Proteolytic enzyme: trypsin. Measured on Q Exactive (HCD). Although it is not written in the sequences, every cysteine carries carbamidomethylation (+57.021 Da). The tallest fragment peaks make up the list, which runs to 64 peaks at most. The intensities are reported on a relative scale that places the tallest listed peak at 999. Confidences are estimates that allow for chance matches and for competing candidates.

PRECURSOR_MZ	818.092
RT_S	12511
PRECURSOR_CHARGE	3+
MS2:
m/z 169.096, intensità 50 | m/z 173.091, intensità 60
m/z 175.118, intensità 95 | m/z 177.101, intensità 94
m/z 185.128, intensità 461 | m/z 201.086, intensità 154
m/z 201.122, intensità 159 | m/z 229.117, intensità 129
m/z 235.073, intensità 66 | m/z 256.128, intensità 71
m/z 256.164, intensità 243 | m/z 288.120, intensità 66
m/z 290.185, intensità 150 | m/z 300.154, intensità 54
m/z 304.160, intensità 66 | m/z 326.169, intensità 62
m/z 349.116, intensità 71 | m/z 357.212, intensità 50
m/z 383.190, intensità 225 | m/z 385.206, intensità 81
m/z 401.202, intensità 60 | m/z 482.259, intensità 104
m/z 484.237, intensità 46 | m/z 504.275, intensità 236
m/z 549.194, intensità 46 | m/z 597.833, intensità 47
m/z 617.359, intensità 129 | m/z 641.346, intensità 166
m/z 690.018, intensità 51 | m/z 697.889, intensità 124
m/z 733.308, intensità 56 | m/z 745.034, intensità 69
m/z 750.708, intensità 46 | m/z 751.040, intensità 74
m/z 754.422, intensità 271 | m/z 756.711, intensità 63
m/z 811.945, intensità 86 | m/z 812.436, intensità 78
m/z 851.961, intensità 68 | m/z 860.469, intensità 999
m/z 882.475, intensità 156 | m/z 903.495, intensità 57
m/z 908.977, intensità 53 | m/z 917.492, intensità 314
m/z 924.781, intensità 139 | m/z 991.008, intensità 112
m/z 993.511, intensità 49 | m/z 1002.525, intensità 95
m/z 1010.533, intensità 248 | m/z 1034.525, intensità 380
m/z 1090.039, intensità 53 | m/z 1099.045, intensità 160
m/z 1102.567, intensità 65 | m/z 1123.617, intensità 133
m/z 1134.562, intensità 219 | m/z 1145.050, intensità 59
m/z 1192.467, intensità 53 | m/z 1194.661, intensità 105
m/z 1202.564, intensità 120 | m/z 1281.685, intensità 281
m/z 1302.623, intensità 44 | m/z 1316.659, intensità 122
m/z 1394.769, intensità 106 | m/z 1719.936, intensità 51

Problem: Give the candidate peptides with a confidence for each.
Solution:
1. ALAESM(+15.99)NPDLLSAIQQHISIER [0.90]

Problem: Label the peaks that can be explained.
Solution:
* 173.091 = AE-CO internal
* 175.118 = y1
* 185.128 = b2
* 201.086 = AE internal
* 201.122 = LS internal
* 229.117 = DL internal
* 235.073 = SM(+15.99) internal
* 256.164 = b3
* 288.120 = AES internal
* 304.160 = y2
* 326.169 = PDL internal
* 349.116 = SM(+15.99)N internal
* 357.212 = a4
* 385.206 = b4
* 401.202 = LAES internal
* 504.275 = y4
* 597.833 = y10(2+)
* 617.359 = y5
* 641.346 = y11(2+)
* 697.889 = y12(2+)
* 733.308 = b7
* 754.422 = y6
* 756.711 = y20(3+)
* 811.945 = y14(2+)
* 851.961 = y15-NH3(2+)
* 860.469 = y15(2+)
* 882.475 = y7
* 908.977 = y16-NH3(2+)
* 917.492 = y16(2+)
* 991.008 = y17(2+)
* 993.511 = y8-NH3
* 1002.525 = y18-CH4SO(2+)
* 1010.533 = y8
* 1034.525 = y18(2+)
* 1090.039 = y19-H2O(2+)
* 1099.045 = y19(2+)
* 1102.567 = y20-CH4SO(2+)
* 1123.617 = y9
* 1134.562 = y20(2+)
* 1194.661 = y10
* 1281.685 = y11
* 1394.769 = y12
* 1719.936 = y15